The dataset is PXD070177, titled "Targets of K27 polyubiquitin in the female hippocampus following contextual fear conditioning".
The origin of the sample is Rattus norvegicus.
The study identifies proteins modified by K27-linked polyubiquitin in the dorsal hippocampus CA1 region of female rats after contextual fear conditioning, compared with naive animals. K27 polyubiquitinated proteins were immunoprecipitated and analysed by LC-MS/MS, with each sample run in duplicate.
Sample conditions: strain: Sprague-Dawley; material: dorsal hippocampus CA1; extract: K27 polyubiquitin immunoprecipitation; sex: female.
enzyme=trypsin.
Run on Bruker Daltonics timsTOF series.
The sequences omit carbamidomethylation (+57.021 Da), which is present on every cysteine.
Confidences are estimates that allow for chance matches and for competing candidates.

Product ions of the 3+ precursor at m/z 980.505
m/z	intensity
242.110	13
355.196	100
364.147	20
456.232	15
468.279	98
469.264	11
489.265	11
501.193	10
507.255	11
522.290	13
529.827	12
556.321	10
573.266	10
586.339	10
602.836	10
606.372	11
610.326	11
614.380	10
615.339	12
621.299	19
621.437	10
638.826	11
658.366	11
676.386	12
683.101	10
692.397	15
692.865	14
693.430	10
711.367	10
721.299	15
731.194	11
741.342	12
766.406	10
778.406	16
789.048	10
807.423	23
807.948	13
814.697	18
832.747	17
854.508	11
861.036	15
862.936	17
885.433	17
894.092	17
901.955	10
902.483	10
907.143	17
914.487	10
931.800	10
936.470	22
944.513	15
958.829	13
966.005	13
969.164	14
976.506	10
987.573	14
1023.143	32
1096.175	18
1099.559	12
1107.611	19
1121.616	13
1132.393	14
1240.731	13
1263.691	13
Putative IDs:
1. [Formyl]-NVLIFDLGGGTFDVSILTIEDGIFEVK (0.40)
Precursor neutral mass: 2938.493 Da
Ion assignments:
b2 242.110
b3 355.196
internal-TFD 364.147
b4 468.279
internal-LIFD 489.265
y4 522.290
b5 615.339
y6 692.397
y7 807.423
y8 936.470
y11 1263.691